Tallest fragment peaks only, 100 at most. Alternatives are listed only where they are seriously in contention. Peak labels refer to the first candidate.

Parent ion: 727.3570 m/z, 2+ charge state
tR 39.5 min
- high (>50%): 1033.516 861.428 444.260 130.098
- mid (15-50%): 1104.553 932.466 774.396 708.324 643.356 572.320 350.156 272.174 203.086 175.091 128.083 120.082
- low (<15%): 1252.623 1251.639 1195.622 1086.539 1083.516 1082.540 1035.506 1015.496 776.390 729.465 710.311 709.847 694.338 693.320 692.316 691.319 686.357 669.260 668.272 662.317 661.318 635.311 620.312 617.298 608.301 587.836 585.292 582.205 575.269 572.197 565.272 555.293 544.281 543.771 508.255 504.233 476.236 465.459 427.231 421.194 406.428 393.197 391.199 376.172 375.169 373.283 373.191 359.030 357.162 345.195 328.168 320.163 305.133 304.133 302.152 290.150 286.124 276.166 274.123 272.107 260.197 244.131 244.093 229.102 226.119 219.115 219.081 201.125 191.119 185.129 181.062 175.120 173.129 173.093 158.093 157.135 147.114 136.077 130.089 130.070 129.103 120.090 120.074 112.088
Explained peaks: {"175.120": "y1", "276.166": "y2", "444.260": "y4", "572.320": "y5", "643.356": "y6", "774.396": "y7", "861.428": "y8", "932.466": "y9", "1033.516": "y10", "1104.553": "y11", "203.086": "b2", "350.156": "b3", "421.194": "b4", "158.093": "y1-NH3", "427.231": "y4-NH3", "555.293": "y5-NH3", "1015.496": "y10-H2O", "508.255": "y10-H2O^2", "1086.539": "y11-H2O", "543.771": "y11-H2O^2", "504.233": "b5-H2O", "575.269": "b6-H2O", "175.091": "a2", "393.197": "a4", "173.093": "int. AT", "191.119": "int. AF-CO", "219.081": "int. SM", "219.115": "int. AF", "226.119": "int. QP", "244.131": "int. ATA", "290.150": "int. AFA", "302.152": "int. FAT-H2O", "320.163": "int. FAT", "391.199": "int. AFAT", "112.088": "imm(R-NH3)", "120.082": "imm(F)"}
Proposed peptide: MAFATASMAQPATR
Probability: 0.99
Elemental formula: C61H100N18O19S2 | Monoisotopic mass: 1452.6854 Da | Precursor mass error: +9.7 ppm | Matched intensity: 60% | Bond coverage: 11 of 13

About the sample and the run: Sample organism: Homo sapiens. Note that fragmentation was by HCD.